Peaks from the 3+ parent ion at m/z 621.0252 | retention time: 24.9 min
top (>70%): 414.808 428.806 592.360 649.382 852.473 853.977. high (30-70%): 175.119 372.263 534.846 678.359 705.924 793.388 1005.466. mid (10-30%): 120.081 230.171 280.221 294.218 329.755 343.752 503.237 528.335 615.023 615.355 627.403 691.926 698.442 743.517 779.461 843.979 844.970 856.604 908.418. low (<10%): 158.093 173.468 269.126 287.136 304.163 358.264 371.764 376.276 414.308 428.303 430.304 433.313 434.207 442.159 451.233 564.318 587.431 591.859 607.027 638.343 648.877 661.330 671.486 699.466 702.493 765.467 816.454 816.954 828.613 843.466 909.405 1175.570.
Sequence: [TMT6plex]-K[TMT6plex]VGLPDDNLFER
Estimated probability: 0.99
Other possibilities: -
Elemental formula: C78[13C]8H139N19[15N]2O24
Monoisotopic mass: 1860.0511 Da
Error: +1.4 ppm
Backbone bonds with an ion: 11 of 11
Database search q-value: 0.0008
Source protein: Sulfatase N-terminal domain-containing protein (CHLRE_04g226050v5, A0A2K3DUM3)
Protein's organism: Chlamydomonas reinhardtii
Measured neutral mass: 1860.054 Da
Order not fixed by the main ion series: none
Identified fragments: 120.08 is Imm-F; 158.09 is y_1-NH3; 175.12 is y_1; 230.17 is tag ion; 287.14 is y_2-NH3; 294.22 is b_1²⁺; 304.16 is y_2; 343.75 is b_2²⁺; 372.26 is b_3²⁺; 428.81 is b_4²⁺; 434.21 is y_3-NH3; 442.16 is int. PDDN; 451.23 is y_3; 503.24 is y_8²⁺; 534.85 is b_6²⁺; 564.32 is y_4; 587.43 is b_1; 592.36 is b_7²⁺; 615.02 is prec-H2O³⁺; 615.36 is prec-NH3³⁺; 649.38 is b_8²⁺; 661.33 is y_5-NH3; 678.36 is y_5; 705.92 is b_9²⁺; 743.52 is b_3; 779.46 is b_10²⁺; 793.39 is y_6; 828.61 is a_4; 843.98 is b_11²⁺; 856.60 is b_4; 908.42 is y_7; 1005.47 is y_8; 1175.57 is y_10

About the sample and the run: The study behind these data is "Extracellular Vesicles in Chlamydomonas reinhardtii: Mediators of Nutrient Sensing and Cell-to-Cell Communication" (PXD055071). The analysed material came from Chlamydomonas reinhardtii. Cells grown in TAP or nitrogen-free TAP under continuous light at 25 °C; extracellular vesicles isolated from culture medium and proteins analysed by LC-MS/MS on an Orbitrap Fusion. Conditions of this sample: material: extracellular vesicles from culture medium. Proteolysis was carried out with trypsin. Which instrument and fragmentation? Orbitrap Fusion and HCD.